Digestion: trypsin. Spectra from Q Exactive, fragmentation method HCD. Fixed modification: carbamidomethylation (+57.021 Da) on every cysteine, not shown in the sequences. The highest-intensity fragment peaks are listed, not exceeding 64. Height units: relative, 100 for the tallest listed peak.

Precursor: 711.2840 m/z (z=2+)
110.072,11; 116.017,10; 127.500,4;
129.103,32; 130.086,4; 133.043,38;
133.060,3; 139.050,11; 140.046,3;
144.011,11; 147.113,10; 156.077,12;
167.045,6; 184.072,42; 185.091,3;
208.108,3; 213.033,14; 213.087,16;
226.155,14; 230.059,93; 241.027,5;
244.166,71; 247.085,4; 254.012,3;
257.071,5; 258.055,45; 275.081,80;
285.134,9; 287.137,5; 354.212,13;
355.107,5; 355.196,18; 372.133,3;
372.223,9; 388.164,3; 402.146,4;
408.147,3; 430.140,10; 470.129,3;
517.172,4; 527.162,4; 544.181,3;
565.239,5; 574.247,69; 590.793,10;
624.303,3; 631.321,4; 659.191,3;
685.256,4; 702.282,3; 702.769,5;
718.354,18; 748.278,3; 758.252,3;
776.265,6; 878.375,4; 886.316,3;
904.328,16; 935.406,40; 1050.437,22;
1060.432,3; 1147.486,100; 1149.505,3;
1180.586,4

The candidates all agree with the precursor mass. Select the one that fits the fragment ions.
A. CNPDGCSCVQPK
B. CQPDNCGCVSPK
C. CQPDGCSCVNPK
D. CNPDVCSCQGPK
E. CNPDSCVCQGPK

Answer A: CNPDGCSCVQPK.

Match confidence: firm
Explained peaks: y1+ 147.113 | y2+ 244.166 | y3+ 372.223 | y5+ 631.321 | y6+ 718.354 | y8+ 935.406 | y9+ 1050.437 | y10+ 1147.486 | y10++ 574.247 | b2+ 275.081 | b3+ 372.133 | b5+ 544.181 | y1-H2O+ 129.103 | y1-NH3+ 130.086 | y2-H2O+ 226.155 | y3-H2O+ 354.212 | y3-NH3+ 355.196 | y10-H2O++ 565.239 | b2-H2O+ 257.071 | b2-NH3+ 258.055 | b3-NH3+ 355.107 | b4-NH3+ 470.129 | a1+ 133.043 | a2+ 247.085 | p-H2O++ 702.282 | p-NH3++ 702.769 | int. PD-CO 185.091 | int. PD 213.087 | int. CVQ 388.164 | int. PDGC 430.140 | int. PDGCS 517.172